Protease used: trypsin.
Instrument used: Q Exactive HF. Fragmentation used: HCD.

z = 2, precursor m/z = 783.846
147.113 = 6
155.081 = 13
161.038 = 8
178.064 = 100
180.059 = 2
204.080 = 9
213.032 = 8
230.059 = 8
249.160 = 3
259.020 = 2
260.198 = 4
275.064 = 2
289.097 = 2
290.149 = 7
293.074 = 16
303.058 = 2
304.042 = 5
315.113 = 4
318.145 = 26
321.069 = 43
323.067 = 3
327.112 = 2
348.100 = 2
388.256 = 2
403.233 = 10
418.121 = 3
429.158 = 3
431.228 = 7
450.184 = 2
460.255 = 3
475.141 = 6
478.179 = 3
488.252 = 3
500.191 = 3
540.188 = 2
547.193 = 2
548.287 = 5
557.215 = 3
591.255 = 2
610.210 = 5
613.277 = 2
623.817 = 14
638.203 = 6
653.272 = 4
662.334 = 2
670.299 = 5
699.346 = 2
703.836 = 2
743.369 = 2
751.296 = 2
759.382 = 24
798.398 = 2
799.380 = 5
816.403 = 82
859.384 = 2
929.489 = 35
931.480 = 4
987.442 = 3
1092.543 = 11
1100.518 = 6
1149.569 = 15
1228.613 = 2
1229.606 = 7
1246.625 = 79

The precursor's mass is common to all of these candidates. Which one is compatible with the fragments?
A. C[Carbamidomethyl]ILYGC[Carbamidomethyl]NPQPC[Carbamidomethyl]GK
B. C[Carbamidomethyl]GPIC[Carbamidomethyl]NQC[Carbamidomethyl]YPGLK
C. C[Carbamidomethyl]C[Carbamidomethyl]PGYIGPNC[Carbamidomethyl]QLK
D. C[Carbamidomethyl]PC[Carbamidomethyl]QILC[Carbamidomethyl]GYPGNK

C[Carbamidomethyl]C[Carbamidomethyl]PGYIGPNC[Carbamidomethyl]QLK, listed as C.

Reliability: very strong
Labelled peaks: y1 (147.113), internal PG (155.081), y2 (260.198), internal C[Carbamidomethyl]Q (289.097), a2 (293.074), b2-H2O (303.058), internal C[Carbamidomethyl]PG (315.113), internal PGY (318.145), b2 (321.069), y3 (388.256), b3 (418.121), internal GPNC[Carbamidomethyl] (429.158), internal PGYI (431.228), b4 (475.141), internal PGYIG (488.252), internal PNC[Carbamidomethyl]Q (500.191), y4 (548.287), a5 (610.210), internal PNC[Carbamidomethyl]QL (613.277), y11²⁺ (623.817), b5 (638.203), y5 (662.334), y12²⁺ (703.836), b6 (751.296), y6 (759.382), y7-NH3 (799.380), y7 (816.403), y8 (929.489), y9 (1092.543), y10 (1149.569), y11-NH3 (1229.606), y11 (1246.625)